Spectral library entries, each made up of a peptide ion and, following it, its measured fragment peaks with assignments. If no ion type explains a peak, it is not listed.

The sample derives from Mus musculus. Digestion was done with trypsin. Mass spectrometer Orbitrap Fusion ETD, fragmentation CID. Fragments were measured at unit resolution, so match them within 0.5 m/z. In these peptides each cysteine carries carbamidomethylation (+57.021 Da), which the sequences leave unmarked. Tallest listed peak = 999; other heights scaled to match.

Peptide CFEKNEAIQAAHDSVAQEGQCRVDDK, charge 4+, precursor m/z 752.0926
ion 262.06: 72 = y2
ion 489.40: 51 = y8 2+
ion 804.25: 107 = y14 2+
ion 814.50: 68 = y22 3+
ion 857.45: 103 = y23 3+
ion 872.63: 131 = y15 2+
ion 879.51: 58 = b7
ion 900.36: 111 = y24 3+
ion 908.24: 112 = y16 2+
ion 915.84: 999 = b24 3+
ion 943.60: 130 = y17 2+
ion 950.55: 53 = b17 2+
ion 954.10: 180 = b25 3+
ion 1007.31: 48 = y18 2+
Reliability: near certain

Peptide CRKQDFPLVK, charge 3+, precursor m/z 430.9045
ion 147.10: 110 = y1
ion 344.79: 398 = b5 2+
ion 418.27: 259 = b6 2+
ion 424.12: 270 = y7 2+
ion 425.18: 999 = precursor-H2O 3+
ion 445.20: 126 = b3
ion 456.34: 251 = y4
ion 523.53: 427 = b8 2+
ion 572.94: 793 = b9 2+
ion 603.42: 207 = y5
Reliability: near certain